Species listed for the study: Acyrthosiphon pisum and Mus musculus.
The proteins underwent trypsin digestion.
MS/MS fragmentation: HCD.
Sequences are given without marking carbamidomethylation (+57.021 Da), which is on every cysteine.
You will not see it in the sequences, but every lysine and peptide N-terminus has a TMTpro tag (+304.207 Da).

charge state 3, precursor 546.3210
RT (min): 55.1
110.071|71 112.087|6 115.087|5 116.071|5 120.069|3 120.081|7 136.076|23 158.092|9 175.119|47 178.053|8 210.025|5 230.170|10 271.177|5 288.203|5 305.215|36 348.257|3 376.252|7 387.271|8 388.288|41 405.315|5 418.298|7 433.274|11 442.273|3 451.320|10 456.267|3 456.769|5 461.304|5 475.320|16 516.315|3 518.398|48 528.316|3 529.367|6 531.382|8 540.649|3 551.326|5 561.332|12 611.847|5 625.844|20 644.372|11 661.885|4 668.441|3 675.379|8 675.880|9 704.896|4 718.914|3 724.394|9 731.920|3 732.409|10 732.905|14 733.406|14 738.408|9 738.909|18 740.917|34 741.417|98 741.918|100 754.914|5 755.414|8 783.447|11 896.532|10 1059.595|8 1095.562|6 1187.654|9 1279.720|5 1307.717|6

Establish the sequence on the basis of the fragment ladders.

The precursor appears at m/z 546.3210 with charge 3+; its neutral mass is 1635.941 Da.

y ions, from the C-terminus, starting at water plus a proton (19.018):
y1 175.119: +156.101 = R
y2 288.203: +113.084 = L/I
y3 387.271: +99.068 = V
y4 516.315: +129.044 = E
y5 644.372: +128.057 = Q
From the final y ion to the whole peptide (MH+): 992.58 = an open gap

Series: b; read from: N-terminus; start: a proton (1.007):
b1 433.274: +432.267 = Q with the terminal +304.21
b2 561.332: +128.058 = Q
b3 724.394: +163.062 = Y

The complement of y 644.372 lies 269.19 from b 724.394: a gap (could be L/I + R, in either order)

The steps fix QQY<gap 269.19>QEVLR, where a mass stands for residues that they leave open. L stands for leucine or isoleucine, which have the same mass.

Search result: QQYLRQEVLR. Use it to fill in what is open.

LR accounts for the 269.19 gap (calc. 269.185).
Whole peptide: calculated 1635.938 Da, measured 1635.941.

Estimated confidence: almost certain, 99%
Peak assignments:
mz,ion
112.087,imm(R-NH3)
136.076,imm(Y)
158.092,y(1)-NH3
175.119,y(1)
271.177,y(2)-NH3
288.203,y(2)
305.215,cleaved tag
387.271,y(3)
433.274,b(1)
516.315,y(4)
540.649,prec-NH3^3+
561.332,b(2)
625.844,b(7)^2+
644.372,y(5)
675.379,b(8)^2+
675.880,b(8)^2+ M+1
724.394,b(3)
731.920,b(9)^2+
783.447,y(6)-NH3
896.532,y(7)-NH3
1059.595,y(8)-NH3
1187.654,y(9)-NH3